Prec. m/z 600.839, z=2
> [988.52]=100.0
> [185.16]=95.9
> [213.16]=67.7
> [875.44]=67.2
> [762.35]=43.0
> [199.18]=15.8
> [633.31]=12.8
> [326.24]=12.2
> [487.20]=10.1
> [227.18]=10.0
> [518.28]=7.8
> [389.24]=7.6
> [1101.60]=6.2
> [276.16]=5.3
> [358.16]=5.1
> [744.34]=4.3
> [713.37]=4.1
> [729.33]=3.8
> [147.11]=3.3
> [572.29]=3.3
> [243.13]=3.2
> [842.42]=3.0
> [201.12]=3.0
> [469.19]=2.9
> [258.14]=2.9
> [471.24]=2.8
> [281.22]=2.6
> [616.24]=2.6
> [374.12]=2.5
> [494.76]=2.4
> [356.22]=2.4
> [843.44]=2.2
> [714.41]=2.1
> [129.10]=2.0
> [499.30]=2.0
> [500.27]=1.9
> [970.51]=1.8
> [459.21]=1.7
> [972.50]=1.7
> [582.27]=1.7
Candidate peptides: {"VIILEDELEK": "near certain, 99%"}
Mods: none
Molecular formula: C54H93N11O19
Theoretical neutral mass: 1199.6649 Da
Neutral mass: 1199.663 Da
Residues whose order the peaks leave open: none
Peak assignments:
129.10: y1-H2O
147.11: y1
185.16: a2
199.18: int(II-CO)
213.16: b2
227.18: int(II)
243.13: int(LE)
258.14: y2-H2O
276.16: y2
326.24: b3
356.22: int(ILE)
358.16: int(LED)
374.12: int(EDE)
389.24: y3
471.24: int(ILED)
487.20: int(LEDE)
494.76: y8(2+)
500.27: y4-H2O
518.28: y4
633.31: y5
744.34: y6-H2O
762.35: y6
875.44: y7
970.51: y8-H2O
988.52: y8
1101.60: y9

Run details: Experimental condition: run type: standard. Fragmented using HCD. The sample consists of synthetic peptides.